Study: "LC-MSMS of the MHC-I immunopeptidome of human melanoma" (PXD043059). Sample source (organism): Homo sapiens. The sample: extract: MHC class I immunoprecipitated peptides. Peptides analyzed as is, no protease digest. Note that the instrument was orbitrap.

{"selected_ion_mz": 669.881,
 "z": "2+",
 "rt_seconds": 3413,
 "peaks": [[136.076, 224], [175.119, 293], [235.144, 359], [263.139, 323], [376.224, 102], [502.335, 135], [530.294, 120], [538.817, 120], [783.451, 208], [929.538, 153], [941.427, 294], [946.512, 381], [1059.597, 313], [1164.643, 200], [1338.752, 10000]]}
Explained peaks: 136.076: imm Y, 175.119: y(1), 235.144: a(2), 263.139: b(2), 376.224: b(3), 538.817: y(8)++, 783.451: y(6)-NH3, 946.512: y(7)-NH3, 1059.597: y(8)-NH3, 1164.643: b(9), 1338.752: precursor
Possible identities:
1) YVIYIERVQR - 90%
Modified residues: none
Share of listed intensity explained: 95%
Measured neutral mass: 1337.747 Da
Stretches of unproven order: Y1-V2, Y4-Q9